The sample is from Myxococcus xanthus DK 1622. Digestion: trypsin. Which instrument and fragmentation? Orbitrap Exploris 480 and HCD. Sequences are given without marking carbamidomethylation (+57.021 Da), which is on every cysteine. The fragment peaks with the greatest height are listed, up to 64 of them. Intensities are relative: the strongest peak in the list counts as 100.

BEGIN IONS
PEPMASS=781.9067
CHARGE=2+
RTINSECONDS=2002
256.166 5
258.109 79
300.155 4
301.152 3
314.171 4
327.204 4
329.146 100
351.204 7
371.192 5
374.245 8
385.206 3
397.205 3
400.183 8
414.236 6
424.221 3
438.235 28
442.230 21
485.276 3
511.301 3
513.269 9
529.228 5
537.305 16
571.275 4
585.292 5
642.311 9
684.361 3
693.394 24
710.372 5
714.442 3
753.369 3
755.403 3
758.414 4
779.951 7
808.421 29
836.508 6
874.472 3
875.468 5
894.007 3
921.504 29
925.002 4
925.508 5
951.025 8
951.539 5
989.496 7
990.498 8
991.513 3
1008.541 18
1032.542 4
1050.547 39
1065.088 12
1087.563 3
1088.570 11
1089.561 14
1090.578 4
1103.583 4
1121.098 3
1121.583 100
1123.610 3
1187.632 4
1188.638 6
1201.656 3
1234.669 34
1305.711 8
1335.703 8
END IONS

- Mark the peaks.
  329.15: b4
1121.58: y11
258.11: b3
1050.55: y10
1234.67: y12
921.50: y9
808.42: y8
438.24: y4
693.39: y7
442.23: b5
537.31: y5
642.31: b7
513.27: b6
1305.71: y13
351.20: y3
414.24: a5
256.17: internal AAI
371.19: internal DGVV
1032.54: y10-H2O
1103.58: y11-H2O
327.20: internal AAAI
314.17: internal IAE
301.15: a4
485.28: a6
385.21: internal AIAE
424.22: b5-H2O

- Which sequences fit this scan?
  DAAAIAEIDGVVSFGK
Estimated confidence: secure

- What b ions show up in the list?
  b3, b4, b5, b6 and b7.

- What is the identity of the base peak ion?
  Peak at m/z 329.146, assigned b4: the first 4 residues (DAAA), charge 1+.

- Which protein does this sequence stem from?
  DNA-directed RNA polymerase subunit beta' (rpoC, Q1D7U2), residues 1138 to 1153.